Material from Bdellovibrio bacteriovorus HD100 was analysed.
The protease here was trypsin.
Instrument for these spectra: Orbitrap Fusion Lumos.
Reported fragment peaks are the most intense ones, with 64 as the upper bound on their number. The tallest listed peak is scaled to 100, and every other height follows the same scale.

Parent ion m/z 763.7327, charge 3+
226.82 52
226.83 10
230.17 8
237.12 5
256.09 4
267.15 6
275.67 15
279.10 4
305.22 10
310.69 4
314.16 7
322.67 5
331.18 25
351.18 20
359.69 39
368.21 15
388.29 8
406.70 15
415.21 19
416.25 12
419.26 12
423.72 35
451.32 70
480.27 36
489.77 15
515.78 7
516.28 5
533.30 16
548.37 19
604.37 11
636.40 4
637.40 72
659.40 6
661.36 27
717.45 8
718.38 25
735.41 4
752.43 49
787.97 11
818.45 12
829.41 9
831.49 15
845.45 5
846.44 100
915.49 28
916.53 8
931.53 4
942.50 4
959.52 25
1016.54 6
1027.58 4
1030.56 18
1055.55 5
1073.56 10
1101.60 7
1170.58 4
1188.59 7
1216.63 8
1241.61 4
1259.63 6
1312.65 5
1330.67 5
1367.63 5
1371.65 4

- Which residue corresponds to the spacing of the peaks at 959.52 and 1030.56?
  The distance between the peaks is 71.04, which fits the residue mass of alanine (A), 71.04.

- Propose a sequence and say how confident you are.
  [TMTpro]-NNQGQIAADGTYDWK[TMTpro], very high

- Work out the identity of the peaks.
  451.32: y1 | 637.40: y2 | 752.43: y3 | 915.49: y4 | 1016.54: y5 | 1073.56: y6 | 1188.59: y7 | 1259.63: y8 | 1330.67: y9 | 419.26: b1 | 533.30: b2 | 661.36: b3 | 718.38: b4 | 846.44: b5 | 959.52: b6 | 1030.56: b7 | 1101.60: b8 | 1216.63: b9 | 310.69: y2-NH3++ | 735.41: y3-NH3 | 368.21: y3-NH3++ | 1055.55: y6-H2O | 1170.58: y7-H2O | 1241.61: y8-H2O | 1312.65: y9-H2O | 516.28: b2-NH3 | 829.41: b5-NH3 | 942.50: b6-NH3 | 818.45: a5 | 931.53: a6 | 279.10: internal-YD | 305.22: whole tag

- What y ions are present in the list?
  y1, y2, y3, y4, y5, y6, y7, y8 and y9.

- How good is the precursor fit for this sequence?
  The expected m/z is 763.7300, making the error +3.5 ppm.

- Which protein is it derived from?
  ABC-type transporter (Bd2207, Q6ML16), residues 389 to 403.

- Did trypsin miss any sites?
  Zero missed sites.